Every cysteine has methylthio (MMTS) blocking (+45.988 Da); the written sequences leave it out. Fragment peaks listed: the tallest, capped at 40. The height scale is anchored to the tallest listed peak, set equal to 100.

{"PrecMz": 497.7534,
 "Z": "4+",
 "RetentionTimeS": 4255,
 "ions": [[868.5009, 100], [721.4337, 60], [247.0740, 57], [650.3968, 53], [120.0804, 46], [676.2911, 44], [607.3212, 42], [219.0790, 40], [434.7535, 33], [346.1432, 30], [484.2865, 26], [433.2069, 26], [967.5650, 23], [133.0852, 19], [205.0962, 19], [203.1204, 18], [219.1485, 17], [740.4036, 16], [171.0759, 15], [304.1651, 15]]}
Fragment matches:
650.3968	y5
721.4337	y6
868.5009	y7
434.7535	y7^2
967.5650	y8
484.2865	y8^2
607.3212	y10^2
205.0962	b2
304.1651	b3
433.2069	b4
676.2911	b6
219.0790	int(DM-CO)
247.0740	int(DM)
346.1432	int(VDM)
120.0804	Imm-F
Putative peptide: FGVEQDVDMVFASFIRK
Certainty: 99%
Alternatives: nothing close
Theoretical neutral mass: 1986.9873 Da
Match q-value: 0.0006
Source protein: Pyruvate kinase PKM (PKM, P14618)
Protein's organism: Homo sapiens
Neutral mass: 1986.984 Da
Order taken from the database: F1-G2, Q5-D6, D8-M9, S13-K17

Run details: The sample was obtained from Homo sapiens. The study asks how hydrogen sulfide alters pyruvate kinase M2 oligomerization and activity in cancer cells. Endogenous PKM2 was immunoprecipitated from NaHS-treated MDA-MB-231 cells after MMTS blocking, then analysed for cysteine sulfhydration sites by LC-MS/MS. NaHS (100 nM, 30 min) then MMTS; anti-PKM2 immunoprecipitation; on-bead IAM alkylation, Lys-C/trypsin digestion, C18 desalting; nanoLC C18 BEH, Orbitrap Elite DDA top15 HCD with targeted inclusion list. Recorded for this sample: strain: MDA-MB-231; material: cell lysate; treatment: sodium hydrosulfide (NaHS); dose: 100 nM for 30 min; extract: anti-PKM2 immunoprecipitation. The proteins had been digested by trypsin. The fragments were produced by HCD.